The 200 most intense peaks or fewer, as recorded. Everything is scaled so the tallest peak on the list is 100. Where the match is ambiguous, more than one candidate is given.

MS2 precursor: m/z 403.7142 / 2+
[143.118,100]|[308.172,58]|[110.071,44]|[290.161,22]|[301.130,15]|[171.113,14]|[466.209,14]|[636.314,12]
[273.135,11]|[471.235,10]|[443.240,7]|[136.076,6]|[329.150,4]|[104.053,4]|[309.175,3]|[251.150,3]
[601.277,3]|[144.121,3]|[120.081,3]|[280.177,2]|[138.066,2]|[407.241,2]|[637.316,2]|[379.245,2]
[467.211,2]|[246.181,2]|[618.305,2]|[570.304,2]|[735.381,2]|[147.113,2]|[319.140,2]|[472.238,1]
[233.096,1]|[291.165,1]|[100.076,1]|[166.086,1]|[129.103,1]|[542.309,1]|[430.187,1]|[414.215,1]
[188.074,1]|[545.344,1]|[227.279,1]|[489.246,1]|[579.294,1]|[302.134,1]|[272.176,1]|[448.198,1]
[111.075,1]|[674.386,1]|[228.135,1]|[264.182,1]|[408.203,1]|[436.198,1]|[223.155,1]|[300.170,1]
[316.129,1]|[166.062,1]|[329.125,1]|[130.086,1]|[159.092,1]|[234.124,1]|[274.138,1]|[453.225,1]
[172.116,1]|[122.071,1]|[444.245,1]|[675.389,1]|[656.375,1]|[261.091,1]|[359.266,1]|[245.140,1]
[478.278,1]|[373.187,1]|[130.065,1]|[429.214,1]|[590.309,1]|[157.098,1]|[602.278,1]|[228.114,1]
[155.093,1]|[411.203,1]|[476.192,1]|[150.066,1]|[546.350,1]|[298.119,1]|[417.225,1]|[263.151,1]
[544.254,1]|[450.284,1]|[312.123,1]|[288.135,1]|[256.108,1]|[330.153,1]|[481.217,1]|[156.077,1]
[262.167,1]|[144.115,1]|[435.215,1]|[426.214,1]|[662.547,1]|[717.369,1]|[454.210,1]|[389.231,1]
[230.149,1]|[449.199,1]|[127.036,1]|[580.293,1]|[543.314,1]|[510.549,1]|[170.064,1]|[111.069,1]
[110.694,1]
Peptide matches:
1. AVGLHYF (near certain, 99%)
Mods: none
Elemental formula: C40H55N9O9
Mass error: +1.9 ppm
Matched intensity: 79%
Cleavages seen: 6 of 6
Neutral mass: 805.414 Da
Cleavage: one end was not made by the enzyme
Interpreted peaks: 110.071: immonium H; 111.075: immonium H M+1; 120.081: immonium F; 129.103: int. VG-CO; 136.076: immonium Y; 143.118: a(2); 144.121: a(2) M+1; 157.098: int. VG; 166.086: y(1); 171.113: b(2); 172.116: b(2) M+1; 223.155: int. LH-CO; 228.135: b(3); 251.150: int. LH; 273.135: int. HY-CO; 274.138: int. HY-CO M+1; 301.130: int. HY; 302.134: int. HY M+1; 308.172: int. GLH; 309.175: int. GLH M+1; 329.150: y(2); 330.153: y(2) M+1; 407.241: int. VGLH; 414.215: int. LHY; 448.198: y(3)-H2O; 449.199: y(3)-H2O M+1; 450.284: a(5); 466.209: y(3); 467.211: y(3) M+1; 471.235: int. GLHY; 472.238: int. GLHY M+1; 478.278: b(5); 579.294: y(4); 580.293: y(4) M+1; 636.314: y(5); 637.316: y(5) M+1; 735.381: y(6)

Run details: Digested with trypsin. Fragmentation was carried out by HCD.